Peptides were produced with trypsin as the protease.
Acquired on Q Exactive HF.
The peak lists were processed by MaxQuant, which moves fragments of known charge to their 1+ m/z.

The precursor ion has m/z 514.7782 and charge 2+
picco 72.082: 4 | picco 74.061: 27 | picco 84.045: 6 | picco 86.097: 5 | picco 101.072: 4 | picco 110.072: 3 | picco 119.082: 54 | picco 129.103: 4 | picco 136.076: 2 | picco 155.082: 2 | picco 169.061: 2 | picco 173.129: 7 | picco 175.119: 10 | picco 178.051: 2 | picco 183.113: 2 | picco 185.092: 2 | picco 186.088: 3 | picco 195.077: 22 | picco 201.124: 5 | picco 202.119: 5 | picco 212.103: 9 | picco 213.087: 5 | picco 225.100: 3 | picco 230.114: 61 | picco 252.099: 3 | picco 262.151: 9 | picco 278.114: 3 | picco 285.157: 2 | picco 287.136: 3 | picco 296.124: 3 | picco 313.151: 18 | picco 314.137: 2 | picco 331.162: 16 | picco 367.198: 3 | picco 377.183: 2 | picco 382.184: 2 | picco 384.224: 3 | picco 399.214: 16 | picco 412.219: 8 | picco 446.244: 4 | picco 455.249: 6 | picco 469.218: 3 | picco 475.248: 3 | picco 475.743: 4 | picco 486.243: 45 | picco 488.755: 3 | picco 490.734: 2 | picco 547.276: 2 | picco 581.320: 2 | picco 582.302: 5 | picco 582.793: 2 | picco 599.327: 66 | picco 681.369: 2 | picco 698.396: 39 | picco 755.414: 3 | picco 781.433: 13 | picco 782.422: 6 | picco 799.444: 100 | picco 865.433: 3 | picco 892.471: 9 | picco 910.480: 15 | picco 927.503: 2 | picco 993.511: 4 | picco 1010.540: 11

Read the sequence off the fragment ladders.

The precursor sits at m/z 514.7782 with charge 2+, so the neutral mass is 1027.542 Da.

y ladder, read from the C-terminal end, beginning with water plus a proton (19.018):
y1 175.119: +156.101 = R
y2 262.151: +87.032 = S
y3 399.214: +137.063 = H
y4 486.243: +87.029 = S
y5 599.327: +113.084 = L/I
y6 698.396: +99.069 = V
y7 799.444: +101.048 = T
y8 927.503: +128.059 = Q
Last y ion to whole peptide (MH+): 101.05 = T

b series from the N-terminal end, starting value H+ (1.007):
b2 230.114: +229.107 = a gap consistent with Q + T
b3 331.162: +101.048 = T

The matching sequence is TQTVLSHSR, which has a calculated mass of 1027.541 Da. The steps do not tell L from I, so the letters chosen there are not shown by the ladders.

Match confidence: confident, 99%
Identified fragments: 799.444 [y7] | 599.327 [y5] | 230.114 [b2] | 486.243 [y4] | 698.396 [y6] | 74.061 [a1] | 313.151 [b3-H2O] | 331.162 [b3] | 399.214 [y3] | 910.480 [y8-NH3] | 781.433 [y7-H2O] | 175.119 [y1] | 262.151 [y2] | 212.103 [b2-H2O] | 412.219 [b4-H2O] | 173.129 [int. TV-CO] | 782.422 [y7-NH3] | 84.045 [immonium Q-NH3] | 455.249 [y8-H2O^2] | 202.119 [a2] | 86.097 [immonium L/I] | 201.124 [int. TV] | 213.087 [b2-NH3] | 582.302 [y5-NH3] | 72.082 [immonium V] | 101.072 [immonium Q] | 225.100 [int. SH] | 110.072 [immonium H] | 469.218 [y4-NH3] | 581.320 [y5-H2O] | 927.503 [y8] | 314.137 [b3-NH3] | 681.369 [y6-NH3] | 183.113 [int. TV-H2O] | 382.184 [y3-NH3]